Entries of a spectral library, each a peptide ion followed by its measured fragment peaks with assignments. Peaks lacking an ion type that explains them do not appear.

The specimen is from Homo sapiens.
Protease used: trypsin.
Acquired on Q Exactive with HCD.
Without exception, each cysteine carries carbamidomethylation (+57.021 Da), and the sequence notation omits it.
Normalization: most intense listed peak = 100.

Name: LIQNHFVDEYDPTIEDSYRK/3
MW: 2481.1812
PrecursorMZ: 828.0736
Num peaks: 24
101.07 20 imm(Q)
102.06 25 imm(E)
110.07 22 imm(H)
120.08 49 imm(F)
129.10 32 y1-H2O
130.09 16 y1-NH3
136.08 99 imm(Y)
147.11 33 y1
199.18 61 a2
227.18 25 b2
553.31 36 y4
554.79 100 y9²⁺
606.34 19 b5
668.34 44 y5
753.41 18 b6
797.38 71 y6
852.48 17 b7
910.47 46 y7
967.50 21 b8
1011.52 32 y8
1096.54 31 b9
1108.57 67 y9
1223.59 27 y10
1374.64 38 b11
Confidence: 0.99

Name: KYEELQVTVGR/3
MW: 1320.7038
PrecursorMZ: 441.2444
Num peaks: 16
101.07 47 imm(Q)
102.06 17 imm(E)
112.09 9 imm(R-NH3)
136.08 47 imm(Y)
158.09 14 y1-NH3
175.12 50 y1
215.11 18 y2-NH3
232.14 34 y2
331.21 41 y3
403.20 8 b3-H2O
432.26 100 y4
531.33 58 y5
550.25 27 b4
642.36 15 y6-NH3
663.34 18 b5
791.39 11 b6
Confidence: 0.99

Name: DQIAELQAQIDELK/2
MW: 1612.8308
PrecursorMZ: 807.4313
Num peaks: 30
101.07 5 imm(Q)
129.10 7 y1-H2O
130.09 3 y1-NH3
147.11 7 y1
185.13 6 internal IA
201.09 5 internal AE
201.12 6 internal ID-CO
216.10 5 a2
226.08 6 b2-H2O
227.07 11 b2-NH3
229.12 6 internal ID
242.15 5 internal QI
244.09 100 b2
260.20 5 y2
314.17 8 internal IAE
357.18 28 b3
411.19 4 b4-NH3
428.21 9 b4
504.27 10 y4
557.26 9 b5
617.35 8 y5
670.34 4 b6
745.41 6 y6
816.45 15 y7
927.48 8 y8-NH3
944.51 12 y8
1057.60 14 y9
1186.64 13 y10
1257.67 22 y11
1370.76 6 y12
Confidence: 0.99

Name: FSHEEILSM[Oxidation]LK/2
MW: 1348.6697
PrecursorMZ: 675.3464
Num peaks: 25
110.07 100 imm(H)
120.08 23 imm(F)
129.10 35 y1-H2O
130.09 20 y1-NH3
147.11 37 y1
207.11 12 a2
260.20 18 y2
354.16 24 b3-H2O
372.17 28 b3
396.15 7 internal HEE
407.23 7 y3
430.27 10 y4-CH4SO
494.27 16 y4
501.21 13 b4
526.29 19 y9-CH4SO²⁺
543.35 7 y5-CH4SO
558.29 17 y9²⁺
607.35 9 y5
630.25 11 b5
666.84 10 precursor-NH3²⁺
743.34 8 b6
785.48 8 y7-CH4SO
849.48 9 y7
914.52 10 y8-CH4SO
978.52 9 y8
Confidence: 0.99